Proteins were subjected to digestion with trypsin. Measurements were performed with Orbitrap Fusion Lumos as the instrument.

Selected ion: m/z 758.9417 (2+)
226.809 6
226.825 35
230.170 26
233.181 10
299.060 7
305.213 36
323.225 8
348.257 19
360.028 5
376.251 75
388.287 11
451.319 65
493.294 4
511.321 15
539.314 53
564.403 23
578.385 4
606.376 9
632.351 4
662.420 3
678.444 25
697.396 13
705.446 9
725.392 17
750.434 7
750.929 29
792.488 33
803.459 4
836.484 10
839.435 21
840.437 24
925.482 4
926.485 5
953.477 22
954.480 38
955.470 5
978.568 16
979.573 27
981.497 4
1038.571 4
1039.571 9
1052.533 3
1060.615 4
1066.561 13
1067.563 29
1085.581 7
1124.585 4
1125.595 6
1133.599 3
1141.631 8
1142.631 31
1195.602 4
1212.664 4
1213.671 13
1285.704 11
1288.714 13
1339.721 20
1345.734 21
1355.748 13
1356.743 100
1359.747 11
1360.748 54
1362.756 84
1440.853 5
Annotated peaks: intact tag 305.213; a(1)+ 348.257; b(1)+ 376.251; y(1)+ 451.319; a(2)+ 511.321; b(2)+ 539.314; y(2)+ 564.403; y(3)+ 678.444; a(3)+ 697.396; b(3)+ 725.392; prec-NH3++ 750.434; y(4)+ 792.488; b(4)+ 839.435; a(5)+ 925.482; b(5)+ 953.477; y(5)+ 978.568; a(6)+ 1038.571; b(6)+ 1066.561; y(6)+ 1141.631
Peptide: (tmtpro)-AYWNNLK(tmtpro) (prob. 0.99)
Mods: a TMTpro tag on the N-terminus and a TMTpro tag on K7 | Explained intensity: 39% | Bonds covered: 6 of 6 | Measured neutral mass: 1515.869 Da | Residues the ladder does not order: none